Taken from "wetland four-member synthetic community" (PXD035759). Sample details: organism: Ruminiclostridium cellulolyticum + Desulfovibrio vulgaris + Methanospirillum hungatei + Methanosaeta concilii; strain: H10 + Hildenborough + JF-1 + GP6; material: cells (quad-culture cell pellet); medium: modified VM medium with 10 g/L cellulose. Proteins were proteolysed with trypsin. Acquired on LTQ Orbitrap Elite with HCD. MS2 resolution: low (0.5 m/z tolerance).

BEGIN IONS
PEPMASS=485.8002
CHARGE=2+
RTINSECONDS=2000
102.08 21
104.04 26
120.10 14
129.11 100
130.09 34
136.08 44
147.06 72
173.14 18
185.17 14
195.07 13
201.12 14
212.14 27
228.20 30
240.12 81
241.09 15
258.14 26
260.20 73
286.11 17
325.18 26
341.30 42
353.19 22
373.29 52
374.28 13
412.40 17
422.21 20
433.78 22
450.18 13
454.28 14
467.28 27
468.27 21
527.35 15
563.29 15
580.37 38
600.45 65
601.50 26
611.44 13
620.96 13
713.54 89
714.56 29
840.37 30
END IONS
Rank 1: EQLNLILK (confidence 0.99)
Chemical formula: C44H79N11O13 | Calculated mass: 969.5859 Da | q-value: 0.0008 | Protein match: Tryptophan--tRNA ligase (trpS, B8I1G7) | Location: 302-309 | Protein's organism: Ruminiclostridium cellulolyticum | Measured neutral mass: 969.586 Da | Order not shown by the fragments: E1-Q2, N4-L5
Peaks accounted for: y1-H2O (129.11) | y6 (713.54) | b2-H2O (240.12) | y2 (260.20) | y1 (147.06) | y5 (600.45) | y3 (373.29) | b5-H2O (580.37) | y6 M+1 (714.56) | b4-H2O (467.28) | b2 (258.14) | y5 M+1 (601.50) | b3-H2O (353.19) | a1 (102.08) | y3 M+1 (374.28)